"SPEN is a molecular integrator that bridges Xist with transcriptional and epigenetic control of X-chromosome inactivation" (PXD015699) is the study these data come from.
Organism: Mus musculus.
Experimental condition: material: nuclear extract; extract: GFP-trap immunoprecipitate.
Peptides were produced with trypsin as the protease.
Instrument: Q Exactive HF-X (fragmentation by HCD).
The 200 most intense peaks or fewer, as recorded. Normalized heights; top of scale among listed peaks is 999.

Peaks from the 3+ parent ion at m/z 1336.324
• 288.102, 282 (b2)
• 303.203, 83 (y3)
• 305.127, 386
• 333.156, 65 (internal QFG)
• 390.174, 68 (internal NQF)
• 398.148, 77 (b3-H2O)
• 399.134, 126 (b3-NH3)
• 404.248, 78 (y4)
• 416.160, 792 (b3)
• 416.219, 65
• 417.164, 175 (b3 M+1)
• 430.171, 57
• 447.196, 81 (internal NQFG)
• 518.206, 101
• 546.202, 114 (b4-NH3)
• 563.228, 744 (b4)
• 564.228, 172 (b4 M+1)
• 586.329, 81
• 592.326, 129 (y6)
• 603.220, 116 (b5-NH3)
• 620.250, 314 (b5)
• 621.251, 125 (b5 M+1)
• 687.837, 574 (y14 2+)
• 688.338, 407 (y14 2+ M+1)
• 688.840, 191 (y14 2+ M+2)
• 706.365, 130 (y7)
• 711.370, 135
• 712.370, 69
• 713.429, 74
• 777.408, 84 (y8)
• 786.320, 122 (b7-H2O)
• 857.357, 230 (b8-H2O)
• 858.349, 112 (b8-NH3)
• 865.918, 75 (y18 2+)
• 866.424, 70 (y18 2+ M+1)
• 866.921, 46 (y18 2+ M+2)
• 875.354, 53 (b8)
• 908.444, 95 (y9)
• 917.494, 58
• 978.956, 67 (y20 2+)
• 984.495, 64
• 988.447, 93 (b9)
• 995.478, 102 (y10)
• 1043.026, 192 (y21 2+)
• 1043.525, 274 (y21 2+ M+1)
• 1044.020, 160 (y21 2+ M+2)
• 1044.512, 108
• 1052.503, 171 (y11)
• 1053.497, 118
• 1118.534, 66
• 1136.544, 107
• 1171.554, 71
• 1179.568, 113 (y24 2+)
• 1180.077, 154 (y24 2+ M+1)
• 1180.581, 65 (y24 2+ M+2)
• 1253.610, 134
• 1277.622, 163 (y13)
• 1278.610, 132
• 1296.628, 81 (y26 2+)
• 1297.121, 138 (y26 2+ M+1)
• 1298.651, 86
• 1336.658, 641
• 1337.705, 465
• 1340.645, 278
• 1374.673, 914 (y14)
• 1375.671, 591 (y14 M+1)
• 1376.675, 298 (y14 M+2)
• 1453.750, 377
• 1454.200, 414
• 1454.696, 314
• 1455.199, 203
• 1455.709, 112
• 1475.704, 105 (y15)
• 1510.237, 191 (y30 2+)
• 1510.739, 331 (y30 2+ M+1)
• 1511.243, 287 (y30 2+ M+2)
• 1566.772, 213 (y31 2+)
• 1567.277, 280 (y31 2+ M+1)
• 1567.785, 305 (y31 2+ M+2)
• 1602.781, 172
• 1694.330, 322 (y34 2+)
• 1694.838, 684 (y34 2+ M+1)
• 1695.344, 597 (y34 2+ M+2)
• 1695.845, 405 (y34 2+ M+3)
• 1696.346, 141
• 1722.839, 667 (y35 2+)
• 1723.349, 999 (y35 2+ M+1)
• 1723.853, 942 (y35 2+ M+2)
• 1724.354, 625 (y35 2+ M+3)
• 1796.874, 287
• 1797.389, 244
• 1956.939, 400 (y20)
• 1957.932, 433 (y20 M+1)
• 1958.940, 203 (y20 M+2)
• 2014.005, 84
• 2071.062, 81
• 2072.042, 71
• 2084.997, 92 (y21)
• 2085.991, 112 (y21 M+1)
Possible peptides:
1) (ac)-MNQFGPSALINLSSFSSVKPEPASTPPQGSMANSTTVGK	99%
PTMs: acetylation on the N-terminus
Calculated mass: 4005.9452 Da
Bonds covered: 22 of 38
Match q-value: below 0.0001
Source protein: Transcription initiation factor TFIID subunit 12 (Taf12, Q8VE65)
Residues: 1-39
Species: Mus musculus
Observed mass: 4005.950 Da